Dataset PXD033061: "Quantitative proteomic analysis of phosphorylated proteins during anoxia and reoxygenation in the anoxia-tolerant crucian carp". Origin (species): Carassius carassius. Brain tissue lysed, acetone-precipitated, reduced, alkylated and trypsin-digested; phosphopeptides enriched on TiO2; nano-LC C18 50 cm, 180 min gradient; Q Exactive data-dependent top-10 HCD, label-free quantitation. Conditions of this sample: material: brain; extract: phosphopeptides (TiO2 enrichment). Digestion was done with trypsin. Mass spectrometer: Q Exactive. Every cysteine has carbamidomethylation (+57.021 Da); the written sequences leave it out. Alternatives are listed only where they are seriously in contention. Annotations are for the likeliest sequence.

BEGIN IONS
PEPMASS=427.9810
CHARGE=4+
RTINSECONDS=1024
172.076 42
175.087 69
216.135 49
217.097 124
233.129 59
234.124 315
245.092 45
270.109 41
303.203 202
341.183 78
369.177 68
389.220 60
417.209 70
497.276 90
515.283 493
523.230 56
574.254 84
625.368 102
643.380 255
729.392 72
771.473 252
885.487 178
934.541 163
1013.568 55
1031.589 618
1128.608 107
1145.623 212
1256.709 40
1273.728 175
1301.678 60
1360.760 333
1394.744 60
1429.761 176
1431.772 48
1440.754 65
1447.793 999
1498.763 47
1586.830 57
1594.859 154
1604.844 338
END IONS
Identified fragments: y3 +GVK = 303.203 | y5 +PD = 515.283 | y6 +K = 643.380 | y7 +K = 771.473 | y8 +Y = 934.541 | y9 +P = 1031.589 | y10 +N = 1145.623 | y11 +K = 1273.728 | y12 +S = 1360.760 | y13 +S = 1447.793 | y14 +F = 1594.859 | y5-H2O = 497.276 | y6-H2O = 625.368 | y10-NH3 = 1128.608 | y11-NH3 = 1256.709 | b2-NH3 = 245.092 | a2 = 234.124 | int(SK) = 216.135 | int(PDG) = 270.109 | int(KPD) = 341.183 | int(PDGV) = 369.177 | int(PYK) = 389.220 | int(SSKN) = 417.209 | int(PYKKPD) = 729.392
Best candidate: NFSSKNPYKKPDGVK (99%)
Precursor mass error: +0.3 ppm; Matched intensity: 77%; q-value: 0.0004; Residues whose order the peaks leave open: P11-D12, G13-K15